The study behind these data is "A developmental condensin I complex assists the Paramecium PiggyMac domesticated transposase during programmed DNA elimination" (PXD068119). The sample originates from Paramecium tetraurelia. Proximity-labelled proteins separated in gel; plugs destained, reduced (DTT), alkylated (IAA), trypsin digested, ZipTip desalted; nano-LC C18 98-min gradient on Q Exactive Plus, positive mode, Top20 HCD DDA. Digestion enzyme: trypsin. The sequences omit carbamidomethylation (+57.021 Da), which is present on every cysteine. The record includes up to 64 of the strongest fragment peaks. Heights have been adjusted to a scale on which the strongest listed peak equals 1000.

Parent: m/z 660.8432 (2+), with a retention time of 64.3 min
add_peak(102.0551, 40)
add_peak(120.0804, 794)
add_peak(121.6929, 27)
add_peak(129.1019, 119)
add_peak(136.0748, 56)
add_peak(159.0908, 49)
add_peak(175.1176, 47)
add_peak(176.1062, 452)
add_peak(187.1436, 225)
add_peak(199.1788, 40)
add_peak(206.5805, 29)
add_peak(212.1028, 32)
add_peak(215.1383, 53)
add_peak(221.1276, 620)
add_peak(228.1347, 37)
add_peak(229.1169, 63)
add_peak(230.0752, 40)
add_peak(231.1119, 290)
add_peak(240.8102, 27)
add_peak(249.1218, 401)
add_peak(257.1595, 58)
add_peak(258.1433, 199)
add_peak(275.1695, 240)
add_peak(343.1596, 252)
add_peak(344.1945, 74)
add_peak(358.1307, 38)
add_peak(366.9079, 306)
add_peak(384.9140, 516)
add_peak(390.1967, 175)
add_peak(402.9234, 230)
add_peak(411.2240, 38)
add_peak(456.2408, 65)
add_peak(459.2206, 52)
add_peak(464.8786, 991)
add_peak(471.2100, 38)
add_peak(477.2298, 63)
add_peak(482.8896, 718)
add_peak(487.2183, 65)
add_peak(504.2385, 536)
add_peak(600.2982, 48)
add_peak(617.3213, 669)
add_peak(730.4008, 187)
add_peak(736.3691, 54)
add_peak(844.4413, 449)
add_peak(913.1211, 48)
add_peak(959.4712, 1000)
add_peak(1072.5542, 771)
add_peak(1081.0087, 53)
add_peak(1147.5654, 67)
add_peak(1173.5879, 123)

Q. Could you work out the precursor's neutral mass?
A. The value is 1319.672 Da, the product of (m/z − 1.00728) and 2.

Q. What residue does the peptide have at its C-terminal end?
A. Lysine [K].

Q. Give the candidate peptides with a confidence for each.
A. FTIDNILNDQK, probability 0.99

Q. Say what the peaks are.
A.
120.0804,Imm-F
129.1019,y1-H2O
187.1436,int(TI-CO)
215.1383,int(TI)
221.1276,a2
228.1347,int(NI)
229.1169,int(ID)
230.0752,int(DN)
231.1119,b2-H2O
249.1218,b2
257.1595,y2-H2O
258.1433,y2-NH3
275.1695,y2
343.1596,int(IDN)
344.1945,b3-H2O
358.1307,int(NDQ)
390.1967,y3
456.2408,int(IDNI)
459.2206,b4-H2O
477.2298,b4
487.2183,y4-NH3
504.2385,y4
600.2982,y5-NH3
617.3213,y5
730.4008,y6
844.4413,y7
959.4712,y8
1072.5542,y9
1173.5879,y10

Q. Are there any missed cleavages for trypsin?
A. Missed sites: 0.

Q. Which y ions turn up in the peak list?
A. y2, y3, y4, y5, y6, y7, y8, y9 and y10.

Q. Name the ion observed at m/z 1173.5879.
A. m/z 1173.5879 is y10: the last 10 residues (TIDNILNDQK), charge 1+.